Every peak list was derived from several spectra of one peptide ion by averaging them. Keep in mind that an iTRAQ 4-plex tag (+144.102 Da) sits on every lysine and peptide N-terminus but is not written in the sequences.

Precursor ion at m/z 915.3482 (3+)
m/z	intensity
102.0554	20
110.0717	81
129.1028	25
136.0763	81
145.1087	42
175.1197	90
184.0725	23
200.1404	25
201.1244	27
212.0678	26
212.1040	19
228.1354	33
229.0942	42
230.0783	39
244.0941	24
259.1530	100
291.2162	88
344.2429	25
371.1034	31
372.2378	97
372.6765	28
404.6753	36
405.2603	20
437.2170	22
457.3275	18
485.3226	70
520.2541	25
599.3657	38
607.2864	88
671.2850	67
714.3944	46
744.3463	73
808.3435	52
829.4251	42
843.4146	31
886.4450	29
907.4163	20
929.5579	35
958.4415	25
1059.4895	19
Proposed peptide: NILNDDGS(ph)S(ph)DGNDTDVHSM(ox)FDR, probability 50%; else NILNDDGSS(ph)DGNDT(ph)DVHSM(ox)FDR, probability 25%; else NILNDDGS(ph)SDGNDT(ph)DVHSM(ox)FDR, probability 20%
Same sequence; the site is what is uncertain.
Annotation (first sequence):
110.0717 → H immonium
145.1087 → intact tag
175.1197 → y1+
200.1404 → internal-LN-CO
228.1354 → internal-LN
230.0783 → internal-ND
259.1530 → b1+
344.2429 → a2+
372.2378 → b2+
372.6765 → y6-CH4SO++
404.6753 → y6++
437.2170 → y3+
457.3275 → a3+
485.3226 → b3+
520.2541 → y4-CH4SO+
599.3657 → b4+
607.2864 → y5-CH4SO+
671.2850 → y5+
714.3944 → b5+
744.3463 → y6-CH4SO+
808.3435 → y6+
829.4251 → b6+
843.4146 → y7-CH4SO+
886.4450 → b7+
907.4163 → y7+
958.4415 → y8-CH4SO+
1059.4895 → y9-CH4SO+

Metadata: Species of origin: Plasmodium falciparum. Spectra were acquired by HCD fragmentation.